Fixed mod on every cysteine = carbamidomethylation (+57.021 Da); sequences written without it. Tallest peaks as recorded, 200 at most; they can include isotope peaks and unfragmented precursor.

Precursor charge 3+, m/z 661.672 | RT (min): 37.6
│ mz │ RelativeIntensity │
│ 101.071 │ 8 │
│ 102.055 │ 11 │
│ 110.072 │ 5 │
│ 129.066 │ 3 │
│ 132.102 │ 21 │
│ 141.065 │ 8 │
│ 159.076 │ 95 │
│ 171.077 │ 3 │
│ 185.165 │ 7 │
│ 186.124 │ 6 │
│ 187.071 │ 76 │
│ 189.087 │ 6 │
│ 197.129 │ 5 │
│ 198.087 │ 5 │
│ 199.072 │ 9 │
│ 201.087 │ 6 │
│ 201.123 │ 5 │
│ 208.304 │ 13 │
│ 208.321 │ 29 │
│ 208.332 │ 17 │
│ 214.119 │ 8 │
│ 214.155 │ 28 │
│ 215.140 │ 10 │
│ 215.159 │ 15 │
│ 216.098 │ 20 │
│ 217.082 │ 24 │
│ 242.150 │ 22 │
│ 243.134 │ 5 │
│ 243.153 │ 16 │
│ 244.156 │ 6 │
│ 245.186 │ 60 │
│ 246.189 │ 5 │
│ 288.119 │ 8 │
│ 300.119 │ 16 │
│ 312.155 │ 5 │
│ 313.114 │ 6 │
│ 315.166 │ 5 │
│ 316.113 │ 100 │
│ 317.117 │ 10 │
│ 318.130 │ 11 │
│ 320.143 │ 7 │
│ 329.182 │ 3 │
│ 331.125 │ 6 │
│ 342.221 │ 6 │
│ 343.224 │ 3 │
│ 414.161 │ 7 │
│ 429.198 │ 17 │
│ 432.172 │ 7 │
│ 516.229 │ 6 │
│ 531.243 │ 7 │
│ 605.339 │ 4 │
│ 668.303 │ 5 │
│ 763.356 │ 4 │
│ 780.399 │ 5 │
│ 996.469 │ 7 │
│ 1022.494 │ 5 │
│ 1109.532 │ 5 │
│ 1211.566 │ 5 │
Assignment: DAEISQIHQSVTDTNVIL (high)
Mods: none; Elemental formula: C84H139N23O32; Monoisotopic mass: 1981.9956 Da; Cleavages seen: 9 of 17; From protein: Keratin, type II cytoskeletal 2 epidermal (KRT2, P35908); Location: 318-335; Neutral mass: 1981.994 Da; Order not shown by the fragments: D1-A2, Q6-Q9, V11-T14, N15-V16
Matched peaks: 101.071 [Q immonium] | 102.055 [E immonium] | 110.072 [H immonium] | 132.102 [y1] | 159.076 [a2] | 186.124 [NV-CO internal] | 187.071 [b2] | 189.087 [TD-CO internal] | 198.087 [SQ-H2O internal] | 199.072 [TD-H2O internal] | 201.087 [AE internal] | 201.123 [IS internal] | 214.119 [NV internal] | 214.155 [QI-CO internal] | 215.140 [EI-CO internal] | 216.098 [SQ internal] | 217.082 [TD internal] | 242.150 [QI internal] | 243.134 [EI internal] | 245.186 [y2] | 246.189 [y2 13C] | 288.119 [a3] | 300.119 [TDT-H2O internal] | 313.114 [DTN-H2O internal] | 315.166 [QSV internal] | 316.113 [b3] | 317.117 [b3 13C] | 318.130 [TDT internal] | 329.182 [ISQ internal] | 331.125 [DTN internal] | 429.198 [b4] | 432.172 [TDTN internal] | 516.229 [b5] | 763.356 [b14^2+] | 1022.494 [b9] | 1109.532 [b10]

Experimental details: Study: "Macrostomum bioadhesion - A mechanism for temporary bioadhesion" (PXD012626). The biological source of the sample is Macrostomum lignano. Peptides were generated by digestion with chymotrypsin. Fragmentation: HCD; instrument: Q Exactive.